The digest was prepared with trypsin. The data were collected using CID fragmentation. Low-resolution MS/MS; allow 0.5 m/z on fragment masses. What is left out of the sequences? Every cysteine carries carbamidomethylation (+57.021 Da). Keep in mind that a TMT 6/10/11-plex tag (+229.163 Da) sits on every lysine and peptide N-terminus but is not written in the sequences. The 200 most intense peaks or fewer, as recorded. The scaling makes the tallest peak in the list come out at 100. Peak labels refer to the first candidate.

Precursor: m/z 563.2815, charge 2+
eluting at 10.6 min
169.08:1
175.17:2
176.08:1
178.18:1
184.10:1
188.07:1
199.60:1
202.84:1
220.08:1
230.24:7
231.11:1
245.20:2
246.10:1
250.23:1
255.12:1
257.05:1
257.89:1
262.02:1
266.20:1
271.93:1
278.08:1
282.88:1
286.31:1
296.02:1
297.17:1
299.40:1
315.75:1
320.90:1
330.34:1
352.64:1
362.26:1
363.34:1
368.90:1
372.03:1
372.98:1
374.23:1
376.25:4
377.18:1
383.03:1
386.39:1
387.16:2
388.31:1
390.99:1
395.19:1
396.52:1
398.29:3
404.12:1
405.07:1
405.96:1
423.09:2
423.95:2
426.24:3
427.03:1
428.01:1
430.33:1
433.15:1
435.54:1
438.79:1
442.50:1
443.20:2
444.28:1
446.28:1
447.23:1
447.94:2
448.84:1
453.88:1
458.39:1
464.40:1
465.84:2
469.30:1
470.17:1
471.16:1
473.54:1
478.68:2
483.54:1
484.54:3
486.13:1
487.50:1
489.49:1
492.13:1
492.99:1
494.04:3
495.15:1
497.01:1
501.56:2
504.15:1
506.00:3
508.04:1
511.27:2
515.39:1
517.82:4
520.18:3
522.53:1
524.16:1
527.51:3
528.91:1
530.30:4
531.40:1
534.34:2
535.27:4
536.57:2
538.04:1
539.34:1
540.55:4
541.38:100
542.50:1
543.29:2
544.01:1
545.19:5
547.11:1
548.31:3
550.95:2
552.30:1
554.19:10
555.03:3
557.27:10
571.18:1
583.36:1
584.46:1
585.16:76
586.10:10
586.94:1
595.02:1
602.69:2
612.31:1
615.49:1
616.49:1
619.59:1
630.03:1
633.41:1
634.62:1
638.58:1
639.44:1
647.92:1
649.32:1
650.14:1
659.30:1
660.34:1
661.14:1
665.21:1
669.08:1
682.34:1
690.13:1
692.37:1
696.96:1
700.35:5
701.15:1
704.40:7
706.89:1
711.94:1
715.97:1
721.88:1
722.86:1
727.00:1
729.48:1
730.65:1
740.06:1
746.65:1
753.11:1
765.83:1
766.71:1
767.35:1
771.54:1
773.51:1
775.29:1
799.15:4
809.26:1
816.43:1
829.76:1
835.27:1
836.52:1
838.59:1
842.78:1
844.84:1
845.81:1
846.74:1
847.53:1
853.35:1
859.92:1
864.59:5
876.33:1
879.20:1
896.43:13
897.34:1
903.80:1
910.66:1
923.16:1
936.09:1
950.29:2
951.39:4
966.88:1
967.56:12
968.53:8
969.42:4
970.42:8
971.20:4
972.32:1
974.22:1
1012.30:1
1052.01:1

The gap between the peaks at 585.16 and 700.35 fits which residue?
The observed gap, 115.19, agrees with the residue mass of aspartate (D), 115.03.

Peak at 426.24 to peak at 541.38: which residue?
The gap is 115.14, which matches aspartate (D), residue mass 115.03.

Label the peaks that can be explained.
398.29: a(2); 426.24: b(2); 541.38: b(3); 542.50: b(3) iso1; 554.19: parent-H2O^2; 585.16: y(4); 586.10: y(4) iso1; 700.35: y(5); 704.40: b(4); 864.59: b(5); 951.39: b(6)

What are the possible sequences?
#1 PVDYCSR, probability 0.99